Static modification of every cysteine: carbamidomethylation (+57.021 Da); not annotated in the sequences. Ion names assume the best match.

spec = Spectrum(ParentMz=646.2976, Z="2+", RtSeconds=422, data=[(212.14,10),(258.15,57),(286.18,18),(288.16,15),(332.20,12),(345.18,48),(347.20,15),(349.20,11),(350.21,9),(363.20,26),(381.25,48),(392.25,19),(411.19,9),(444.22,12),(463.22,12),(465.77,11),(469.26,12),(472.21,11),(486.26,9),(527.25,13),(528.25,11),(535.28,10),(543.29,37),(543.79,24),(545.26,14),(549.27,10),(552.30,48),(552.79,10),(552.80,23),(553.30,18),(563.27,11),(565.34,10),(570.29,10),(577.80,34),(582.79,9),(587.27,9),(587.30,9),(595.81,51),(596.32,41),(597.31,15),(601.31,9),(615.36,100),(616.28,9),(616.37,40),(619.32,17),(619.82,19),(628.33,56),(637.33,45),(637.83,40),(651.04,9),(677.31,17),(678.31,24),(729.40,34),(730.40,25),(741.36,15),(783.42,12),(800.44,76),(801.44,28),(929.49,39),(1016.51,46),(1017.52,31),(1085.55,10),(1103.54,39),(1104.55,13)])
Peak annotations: 381.25 = y3, 615.36 = y5, 729.40 = y6, 800.44 = y7, 929.49 = y8, 1016.51 = y9, 1103.54 = y10, 552.30 = y10^2+, 595.81 = y11^2+, 363.20 = b4, 563.27 = b6, 677.31 = b7, 783.42 = y7-NH3, 1085.55 = y10-H2O, 258.15 = b3-H2O, 345.18 = b4-H2O, 545.26 = b6-H2O, 535.28 = a6, 637.33 = precursor-H2O^2+, 616.28 = y5 isotope, 801.44 = y7 isotope, 1017.52 = y9 isotope, 1104.55 = y10 isotope
Match: TSSSEANPHFSK
Certainty: 0.99
Lower-ranked matches: none
Formula: C54H82N16O21
Theoretical neutral mass: 1290.5840 Da
Matched intensity: 53%
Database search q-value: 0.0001
Protein: Regulatory protein CAT8 (CAT8, P39113)
Location: 33-44
Species: Saccharomyces cerevisiae
Neutral mass: 1290.581 Da

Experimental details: The specimen is from Saccharomyces cerevisiae. Experimental condition: strain: BY4741; material: isolated vacuoles; genotype: vps35 deletion; time: stationary phase. Cleaved with trypsin. Fragment tolerance: 0.5 m/z.